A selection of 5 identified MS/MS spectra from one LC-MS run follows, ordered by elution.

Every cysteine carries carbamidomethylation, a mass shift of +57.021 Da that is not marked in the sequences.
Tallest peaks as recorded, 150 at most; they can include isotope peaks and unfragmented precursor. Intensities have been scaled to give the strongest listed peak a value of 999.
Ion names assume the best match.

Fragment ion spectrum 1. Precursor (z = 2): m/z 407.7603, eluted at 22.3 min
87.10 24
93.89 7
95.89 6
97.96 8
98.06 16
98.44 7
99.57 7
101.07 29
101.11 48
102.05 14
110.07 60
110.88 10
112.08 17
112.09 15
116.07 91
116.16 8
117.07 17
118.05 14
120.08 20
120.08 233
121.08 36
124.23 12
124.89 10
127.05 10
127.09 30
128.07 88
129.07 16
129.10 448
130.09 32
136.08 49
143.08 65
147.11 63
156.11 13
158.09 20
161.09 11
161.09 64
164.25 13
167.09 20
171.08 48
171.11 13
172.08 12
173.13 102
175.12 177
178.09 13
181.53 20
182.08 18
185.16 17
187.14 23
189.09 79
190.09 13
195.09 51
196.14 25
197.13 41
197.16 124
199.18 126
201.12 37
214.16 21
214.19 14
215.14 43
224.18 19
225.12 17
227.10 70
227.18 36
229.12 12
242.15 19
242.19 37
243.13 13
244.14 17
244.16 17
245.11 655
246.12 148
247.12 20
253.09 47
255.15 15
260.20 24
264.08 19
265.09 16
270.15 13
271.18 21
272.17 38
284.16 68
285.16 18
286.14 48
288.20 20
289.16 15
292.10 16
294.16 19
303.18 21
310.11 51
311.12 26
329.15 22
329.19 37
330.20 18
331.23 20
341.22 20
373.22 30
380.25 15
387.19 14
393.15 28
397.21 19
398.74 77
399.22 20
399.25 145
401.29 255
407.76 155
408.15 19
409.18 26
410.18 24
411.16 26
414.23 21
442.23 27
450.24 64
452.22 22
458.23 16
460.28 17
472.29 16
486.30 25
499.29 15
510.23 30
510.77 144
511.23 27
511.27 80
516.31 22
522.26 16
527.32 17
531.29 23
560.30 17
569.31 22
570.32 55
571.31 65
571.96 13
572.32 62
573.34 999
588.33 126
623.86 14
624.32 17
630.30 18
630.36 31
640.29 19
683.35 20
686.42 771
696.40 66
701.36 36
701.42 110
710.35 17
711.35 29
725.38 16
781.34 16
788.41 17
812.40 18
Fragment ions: [(175.12, "y1"), (288.20, "y2"), (401.29, "y3"), (516.31, "y4"), (573.34, "y5"), (686.42, "y6"), (242.19, "b2"), (414.23, "b4"), (527.32, "b5"), (158.09, "y1-17"), (271.18, "y2-17"), (499.29, "y4-17"), (224.18, "b2-18"), (397.21, "b4-17"), (101.11, "a1"), (214.19, "a2"), (399.25, "parent-17^2"), (407.76, "parent^2"), (286.14, "int IGD"), (399.22, "int IGDI"), (112.09, "imm R-17")]
Peptide call: KIGDILR
Posterior probability: 99%
Formula: C36H67N11O10
Source protein: Pre-mRNA-processing factor 6 (PRPF6, O94906)

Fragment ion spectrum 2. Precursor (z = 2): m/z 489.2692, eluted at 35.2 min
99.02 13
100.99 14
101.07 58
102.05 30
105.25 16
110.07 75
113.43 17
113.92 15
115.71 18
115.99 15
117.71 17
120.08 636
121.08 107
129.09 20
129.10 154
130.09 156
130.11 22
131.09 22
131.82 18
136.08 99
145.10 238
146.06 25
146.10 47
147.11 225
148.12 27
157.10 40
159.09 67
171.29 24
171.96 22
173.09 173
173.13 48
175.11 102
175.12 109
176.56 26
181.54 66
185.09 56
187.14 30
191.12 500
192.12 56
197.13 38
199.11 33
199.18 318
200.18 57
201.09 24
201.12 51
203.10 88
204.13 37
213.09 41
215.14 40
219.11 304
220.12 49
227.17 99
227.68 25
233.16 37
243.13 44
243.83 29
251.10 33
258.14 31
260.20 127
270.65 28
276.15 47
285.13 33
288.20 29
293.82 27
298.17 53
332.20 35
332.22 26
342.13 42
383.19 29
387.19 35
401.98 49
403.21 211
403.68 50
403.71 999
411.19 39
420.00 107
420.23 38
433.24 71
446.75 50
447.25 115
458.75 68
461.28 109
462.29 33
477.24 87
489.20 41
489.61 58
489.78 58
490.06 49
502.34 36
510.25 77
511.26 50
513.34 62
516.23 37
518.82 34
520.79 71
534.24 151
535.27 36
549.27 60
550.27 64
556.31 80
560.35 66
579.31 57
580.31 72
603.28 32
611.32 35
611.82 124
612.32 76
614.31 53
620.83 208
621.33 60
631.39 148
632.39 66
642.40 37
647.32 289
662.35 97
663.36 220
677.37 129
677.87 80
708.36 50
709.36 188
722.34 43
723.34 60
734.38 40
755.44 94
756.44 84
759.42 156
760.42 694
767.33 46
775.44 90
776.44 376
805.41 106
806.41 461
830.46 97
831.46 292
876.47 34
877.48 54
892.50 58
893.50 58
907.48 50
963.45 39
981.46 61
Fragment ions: [(147.11, "y1"), (260.20, "y2"), (420.23, "y3"), (549.27, "y4"), (662.35, "y5"), (775.44, "y6"), (203.10, "b2"), (129.10, "y1-18"), (130.09, "y1-17"), (185.09, "b2-18"), (298.17, "b3-18"), (175.11, "a2"), (102.05, "imm E"), (130.11, "y1-18 isotope"), (131.09, "y1-17 isotope"), (148.12, "y1 isotope")]
Peptide call: TTIIECLK
Posterior probability: 90%
Formula: C42H76N10O14S
Source protein: DNA repair protein RAD50 (RAD50, Q92878)

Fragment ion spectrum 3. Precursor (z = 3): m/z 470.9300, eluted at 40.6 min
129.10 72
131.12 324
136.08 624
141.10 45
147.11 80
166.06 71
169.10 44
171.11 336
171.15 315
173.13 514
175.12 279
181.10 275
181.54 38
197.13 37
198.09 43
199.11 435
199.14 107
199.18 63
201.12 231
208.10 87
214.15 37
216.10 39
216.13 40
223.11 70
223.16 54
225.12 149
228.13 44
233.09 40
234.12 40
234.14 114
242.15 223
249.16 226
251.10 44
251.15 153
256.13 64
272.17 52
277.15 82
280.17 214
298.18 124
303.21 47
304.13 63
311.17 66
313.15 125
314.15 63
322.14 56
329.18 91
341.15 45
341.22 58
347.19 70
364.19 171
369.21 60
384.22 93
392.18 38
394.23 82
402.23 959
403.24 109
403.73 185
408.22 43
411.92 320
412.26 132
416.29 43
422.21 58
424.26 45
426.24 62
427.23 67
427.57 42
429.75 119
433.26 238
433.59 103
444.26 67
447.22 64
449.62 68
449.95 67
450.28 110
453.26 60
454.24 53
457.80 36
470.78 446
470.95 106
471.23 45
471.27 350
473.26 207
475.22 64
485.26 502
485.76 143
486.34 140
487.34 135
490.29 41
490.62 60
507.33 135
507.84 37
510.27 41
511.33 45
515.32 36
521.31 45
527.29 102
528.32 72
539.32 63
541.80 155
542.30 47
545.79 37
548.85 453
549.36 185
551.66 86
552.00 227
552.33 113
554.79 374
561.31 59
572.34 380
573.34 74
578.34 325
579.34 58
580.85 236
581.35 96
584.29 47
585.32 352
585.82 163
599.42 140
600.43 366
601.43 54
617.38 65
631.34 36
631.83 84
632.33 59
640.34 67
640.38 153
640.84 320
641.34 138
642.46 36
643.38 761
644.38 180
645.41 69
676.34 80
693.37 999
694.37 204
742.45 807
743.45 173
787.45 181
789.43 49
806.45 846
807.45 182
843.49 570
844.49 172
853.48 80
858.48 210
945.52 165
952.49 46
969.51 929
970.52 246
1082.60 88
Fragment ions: [(175.12, "y1"), (303.21, "y2"), (450.28, "y3"), (578.34, "y4"), (693.37, "y5"), (347.19, "y5^2"), (806.45, "y6"), (403.73, "y6^2"), (969.51, "y7"), (485.26, "y7^2"), (1082.60, "y8"), (541.80, "y8^2"), (585.32, "y9^2"), (242.15, "b2"), (329.18, "b3"), (433.26, "y3-17"), (561.31, "y4-17"), (676.34, "y5-17"), (789.43, "y6-17"), (952.49, "y7-17"), (640.84, "y10-17^2"), (225.12, "b2-17"), (311.17, "b3-18"), (424.26, "b4-18"), (214.15, "a2"), (364.19, "int SLY"), (392.18, "int YID"), (136.08, "imm Y"), (485.76, "y7^2 isotope"), (542.30, "y8^2 isotope"), (579.34, "y4 isotope"), (585.82, "y9^2 isotope"), (641.34, "y10-17^2 isotope"), (694.37, "y5 isotope"), (807.45, "y6 isotope"), (970.52, "y7 isotope")]
Peptide call: LQSLYIDQFKR
Posterior probability: 99%
Formula: C65H103N17O18
Source protein: KAT8 regulatory NSL complex subunit 2 (KANSL2, Q9H9L4)

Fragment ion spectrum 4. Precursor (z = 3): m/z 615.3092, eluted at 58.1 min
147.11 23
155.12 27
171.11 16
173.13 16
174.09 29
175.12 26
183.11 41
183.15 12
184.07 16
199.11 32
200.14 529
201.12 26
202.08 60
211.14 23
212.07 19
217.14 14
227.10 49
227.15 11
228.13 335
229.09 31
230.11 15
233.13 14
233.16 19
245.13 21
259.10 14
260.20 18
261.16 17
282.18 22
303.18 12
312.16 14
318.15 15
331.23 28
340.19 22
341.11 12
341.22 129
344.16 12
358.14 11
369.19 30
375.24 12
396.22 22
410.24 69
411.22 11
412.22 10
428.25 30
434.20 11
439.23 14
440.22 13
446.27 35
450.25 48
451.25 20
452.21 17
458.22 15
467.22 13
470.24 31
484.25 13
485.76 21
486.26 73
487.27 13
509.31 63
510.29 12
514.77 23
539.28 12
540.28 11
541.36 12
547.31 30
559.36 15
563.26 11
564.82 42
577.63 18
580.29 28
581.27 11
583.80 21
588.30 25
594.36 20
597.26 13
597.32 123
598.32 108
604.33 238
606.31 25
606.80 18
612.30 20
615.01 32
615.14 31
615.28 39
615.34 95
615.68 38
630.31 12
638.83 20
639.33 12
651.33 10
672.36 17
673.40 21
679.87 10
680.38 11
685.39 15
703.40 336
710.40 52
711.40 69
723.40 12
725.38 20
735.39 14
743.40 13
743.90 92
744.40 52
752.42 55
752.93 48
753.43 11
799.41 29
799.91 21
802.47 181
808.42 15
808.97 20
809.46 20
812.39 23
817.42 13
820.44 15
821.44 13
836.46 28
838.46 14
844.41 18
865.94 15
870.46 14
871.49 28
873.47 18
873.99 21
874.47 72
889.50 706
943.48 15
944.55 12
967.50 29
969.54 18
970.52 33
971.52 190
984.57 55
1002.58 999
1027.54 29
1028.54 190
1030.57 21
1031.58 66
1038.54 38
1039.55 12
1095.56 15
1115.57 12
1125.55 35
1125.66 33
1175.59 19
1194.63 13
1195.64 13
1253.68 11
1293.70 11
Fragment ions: [(175.12, "y1"), (375.24, "y3"), (446.27, "y4"), (559.36, "y5"), (673.40, "y6"), (836.46, "y7"), (967.50, "y8"), (484.25, "y8^2"), (1038.54, "y9"), (1175.59, "y10"), (588.30, "y10^2"), (638.83, "y11^2"), (743.90, "y13^2"), (808.42, "y14^2"), (539.28, "y14^3"), (229.09, "b2"), (358.14, "b3"), (630.31, "y11-17^2"), (735.39, "y13-17^2"), (799.41, "y14-18^2"), (212.07, "b2-17"), (341.11, "b3-17"), (639.33, "y11^2 isotope"), (744.40, "y13^2 isotope"), (799.91, "y14-18^2 isotope"), (1039.55, "y9 isotope")]
Peptide call: NNEPLTHAMYNLASLR
Posterior probability: 90%
Formula: C79H126N24O25S
Source protein: ATP-dependent RNA helicase DHX30 (DHX30, Q7L2E3)
Apparently also in the isolation window: NSGPYLFFQR (2+, m/z 614.81): b2 202.08, b3 259.10, y2 303.18, y3 450.25, y4 597.32, y5 710.40, y6 873.47, y7 970.52, y8 1027.54

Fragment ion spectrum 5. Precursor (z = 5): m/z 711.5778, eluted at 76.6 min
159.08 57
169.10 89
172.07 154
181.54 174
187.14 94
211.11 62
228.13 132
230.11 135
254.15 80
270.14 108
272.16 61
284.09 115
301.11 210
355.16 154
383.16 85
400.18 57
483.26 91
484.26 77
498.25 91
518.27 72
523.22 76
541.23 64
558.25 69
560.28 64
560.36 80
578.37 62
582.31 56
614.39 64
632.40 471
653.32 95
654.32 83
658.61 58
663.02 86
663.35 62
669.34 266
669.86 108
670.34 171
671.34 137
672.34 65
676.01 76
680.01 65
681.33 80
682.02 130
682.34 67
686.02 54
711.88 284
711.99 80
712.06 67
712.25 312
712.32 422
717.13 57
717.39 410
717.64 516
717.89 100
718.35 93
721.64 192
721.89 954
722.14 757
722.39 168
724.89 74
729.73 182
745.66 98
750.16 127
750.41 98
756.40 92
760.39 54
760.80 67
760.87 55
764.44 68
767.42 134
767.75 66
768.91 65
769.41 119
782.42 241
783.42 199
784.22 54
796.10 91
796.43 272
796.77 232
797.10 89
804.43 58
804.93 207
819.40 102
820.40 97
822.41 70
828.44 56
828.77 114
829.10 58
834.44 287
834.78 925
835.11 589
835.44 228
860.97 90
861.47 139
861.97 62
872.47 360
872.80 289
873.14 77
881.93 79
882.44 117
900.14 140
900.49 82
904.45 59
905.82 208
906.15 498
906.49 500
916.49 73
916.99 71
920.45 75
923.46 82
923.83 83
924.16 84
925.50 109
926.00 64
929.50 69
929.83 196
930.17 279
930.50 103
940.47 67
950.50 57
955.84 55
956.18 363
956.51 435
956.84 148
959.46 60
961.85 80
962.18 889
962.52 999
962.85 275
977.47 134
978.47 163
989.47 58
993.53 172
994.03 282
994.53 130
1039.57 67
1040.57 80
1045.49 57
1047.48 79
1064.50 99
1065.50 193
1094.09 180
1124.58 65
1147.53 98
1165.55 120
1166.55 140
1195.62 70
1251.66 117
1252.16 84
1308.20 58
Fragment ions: [(768.91, "y13^2"), (804.43, "y14^2"), (860.97, "y15^2"), (993.53, "y17^2"), (796.10, "y21^3"), (834.44, "y22^3"), (905.82, "y24^3"), (929.50, "y25^3"), (961.85, "y26^3"), (172.07, "b2"), (301.11, "b3"), (400.18, "b4"), (558.25, "b6"), (940.47, "b10"), (724.89, "y12-17^2"), (760.39, "y13-17^2"), (916.49, "y16-17^2"), (284.09, "b3-17"), (383.16, "b4-17"), (541.23, "b6-17"), (653.32, "b7-18"), (769.41, "y13^2 isotope"), (861.47, "y15^2 isotope"), (861.97, "y15^2 2nd isotope"), (906.15, "y24^3 isotope"), (906.49, "y24^3 2nd isotope"), (916.99, "y16-17^2 isotope"), (929.83, "y25^3 isotope"), (930.17, "y25^3 2nd isotope"), (930.50, "y25^3 3rd isotope"), (994.03, "y17^2 isotope"), (994.53, "y17^2 2nd isotope")]
Peptide call: GNEVSALPATLDSLSIHQLAAQGELDQLKEHLR
Posterior probability: 90%
Formula: C153H253N45O52
Source protein: DNA-binding protein RFXANK (RFXANK, O14593)

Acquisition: Organism of origin: Homo sapiens. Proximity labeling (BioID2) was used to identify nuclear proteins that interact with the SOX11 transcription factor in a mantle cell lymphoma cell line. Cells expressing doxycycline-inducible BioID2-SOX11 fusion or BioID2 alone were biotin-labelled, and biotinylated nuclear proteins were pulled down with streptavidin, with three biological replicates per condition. Sample details: strain: JVM2; material: nuclear protein extract; genotype: BioID2-SOX11 fusion; treatment: doxycycline 0.1 ug/mL and biotin 50 uM; time: 24 h; extract: streptavidin pull-down of biotinylated proteins. Digested with trypsin. For these measurements the instrument was Orbitrap Fusion Lumos and fragmentation was done by HCD.